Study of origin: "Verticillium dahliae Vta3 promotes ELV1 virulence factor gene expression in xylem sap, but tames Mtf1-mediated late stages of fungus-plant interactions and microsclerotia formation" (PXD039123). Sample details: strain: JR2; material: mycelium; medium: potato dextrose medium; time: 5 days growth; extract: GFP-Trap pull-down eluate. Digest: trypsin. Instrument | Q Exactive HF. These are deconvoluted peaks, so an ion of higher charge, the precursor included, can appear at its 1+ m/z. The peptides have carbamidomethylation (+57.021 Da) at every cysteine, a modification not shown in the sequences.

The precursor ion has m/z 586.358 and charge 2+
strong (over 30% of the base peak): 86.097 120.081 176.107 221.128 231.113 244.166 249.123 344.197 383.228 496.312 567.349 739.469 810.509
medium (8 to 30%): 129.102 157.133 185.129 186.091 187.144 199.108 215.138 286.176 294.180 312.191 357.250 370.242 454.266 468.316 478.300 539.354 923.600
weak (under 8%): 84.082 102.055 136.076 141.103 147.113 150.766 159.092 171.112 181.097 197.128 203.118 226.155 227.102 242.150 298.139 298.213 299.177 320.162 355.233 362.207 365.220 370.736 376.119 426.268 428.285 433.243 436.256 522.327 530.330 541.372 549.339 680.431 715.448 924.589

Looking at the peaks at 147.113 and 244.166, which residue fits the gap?
The step is 97.053; proline (P) has residue mass 97.053 and matches it.

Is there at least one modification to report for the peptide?
The answer is no.

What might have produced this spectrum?
FTIAPTLAIPK
How sure: 0.99
Close rivals: none found

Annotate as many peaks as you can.
- 147.113: y1
- 244.166: y2
- 357.250: y3
- 428.285: y4
- 541.372: y5
- 739.469: y7
- 370.242: y7++
- 810.509: y8
- 923.600: y9
- 249.123: b2
- 362.207: b3
- 433.243: b4
- 129.102: y1-H2O
- 226.155: y2-H2O
- 231.113: b2-H2O
- 344.197: b3-H2O
- 221.128: a2
- 157.133: internal IA-CO
- 171.112: internal PT-CO
- 181.097: internal PT-H2O
- 185.129: internal IA
- 187.144: internal TI-CO
- 197.128: internal TI-H2O
- 199.108: internal PT
- 215.138: internal TI
- 286.176: internal TIA
- 294.180: internal PTL-H2O
- 298.213: internal LAI
- 312.191: internal PTL
- 383.228: internal TIAP
- 496.312: internal PTLAI
- 84.082: immonium K-NH3
- 86.097: immonium L/I
- 120.081: immonium F

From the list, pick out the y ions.
y1, y2, y3, y4, y5, y7, y8 and y9.

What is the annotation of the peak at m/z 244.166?
Peak at m/z 244.166, assigned y2: the last 2 residues (PK), charge 1+.

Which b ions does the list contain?
b2, b3 and b4.